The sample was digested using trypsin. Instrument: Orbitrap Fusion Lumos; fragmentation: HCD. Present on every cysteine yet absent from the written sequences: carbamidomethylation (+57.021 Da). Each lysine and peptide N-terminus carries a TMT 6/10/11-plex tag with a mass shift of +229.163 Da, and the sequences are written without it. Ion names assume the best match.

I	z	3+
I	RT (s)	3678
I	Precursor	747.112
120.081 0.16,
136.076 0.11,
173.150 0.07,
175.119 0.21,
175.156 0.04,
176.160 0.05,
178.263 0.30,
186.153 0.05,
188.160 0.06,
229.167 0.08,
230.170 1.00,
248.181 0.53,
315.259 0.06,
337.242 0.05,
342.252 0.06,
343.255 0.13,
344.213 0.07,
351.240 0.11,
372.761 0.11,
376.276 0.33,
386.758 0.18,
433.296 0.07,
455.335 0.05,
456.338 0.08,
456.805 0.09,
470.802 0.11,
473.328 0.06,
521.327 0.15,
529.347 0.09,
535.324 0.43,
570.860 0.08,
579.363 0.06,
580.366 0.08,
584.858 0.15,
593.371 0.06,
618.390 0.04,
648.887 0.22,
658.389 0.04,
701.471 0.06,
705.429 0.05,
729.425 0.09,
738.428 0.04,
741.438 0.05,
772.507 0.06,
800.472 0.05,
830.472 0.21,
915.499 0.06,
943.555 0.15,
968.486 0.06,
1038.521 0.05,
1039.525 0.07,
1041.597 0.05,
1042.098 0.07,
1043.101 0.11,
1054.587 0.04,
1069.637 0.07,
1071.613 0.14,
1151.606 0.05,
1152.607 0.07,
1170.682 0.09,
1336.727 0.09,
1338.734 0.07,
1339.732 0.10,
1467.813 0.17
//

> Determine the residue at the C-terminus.
Arginine, written R.

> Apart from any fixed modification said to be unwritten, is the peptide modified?
None.

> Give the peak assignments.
{"175.12": "y(1) +R", "529.35": "y(4) +QLL", "658.39": "y(5) +E", "729.43": "y(6) +A", "830.47": "y(7) +T", "943.56": "y(8) +I", "1071.61": "y(9) +Q", "1170.68": "y(10) +V", "1467.81": "y(13) +PAE", "344.21": "b(1) +N", "701.47": "b(2) +K", "351.24": "b(2)++", "772.51": "b(3) +A", "386.76": "b(3)++", "470.80": "b(5)++ +PA", "1069.64": "b(6) +E", "535.32": "b(6)++", "584.86": "b(7)++ +V", "648.89": "b(8)++ +Q", "705.43": "b(9)++ +I", "1054.59": "y(9)-NH3", "741.44": "precursor-NH3+++", "230.17": "cleaved tag"}

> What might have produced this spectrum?
NKAPAEVQITAEQLLR
Conf.: 99%
Likely also present: LLASADDFGK [z=2] - y(1) 376.28, y(2) 433.30, b(2) 456.34, y(3) 580.37, b(6) 800.47, b(7) 915.50, y(7) 968.49, y(8) 1039.53, y(9) 1152.61